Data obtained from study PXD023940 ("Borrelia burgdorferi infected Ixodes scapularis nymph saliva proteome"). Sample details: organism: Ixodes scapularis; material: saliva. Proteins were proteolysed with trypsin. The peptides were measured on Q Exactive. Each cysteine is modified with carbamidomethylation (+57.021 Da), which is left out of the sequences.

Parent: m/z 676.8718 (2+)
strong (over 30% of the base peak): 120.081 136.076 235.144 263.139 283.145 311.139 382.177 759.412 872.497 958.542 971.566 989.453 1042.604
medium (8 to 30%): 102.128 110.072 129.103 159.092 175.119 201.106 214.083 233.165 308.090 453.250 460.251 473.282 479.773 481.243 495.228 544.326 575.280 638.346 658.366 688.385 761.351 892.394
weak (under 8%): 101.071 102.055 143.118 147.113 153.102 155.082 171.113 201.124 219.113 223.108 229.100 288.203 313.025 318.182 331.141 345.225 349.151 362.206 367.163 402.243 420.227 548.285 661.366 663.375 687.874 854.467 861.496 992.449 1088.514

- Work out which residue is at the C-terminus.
  Arginine (R).

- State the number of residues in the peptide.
  12 amino acid residues.

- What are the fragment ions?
  immonium F = 120.081, immonium Y = 136.076, int AV-28 = 143.118, int AV = 171.113, y_1 = 175.119, int FA = 219.113, a_2 = 283.145, y_2 = 288.203, b_2 = 311.139, int FAV = 318.182, b_3 = 382.177, y_3 = 402.243, a_4 = 453.250, y_4 = 473.282, b_4 = 481.243, y_5 = 544.326, y_6 = 658.366, y_7 = 759.412, y_8 = 872.497, y_9 = 971.566, y_10 = 1042.604

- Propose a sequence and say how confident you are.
  YFAVLTNAANLR
ID confidence: 99%

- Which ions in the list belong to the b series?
  b2, b3 and b4.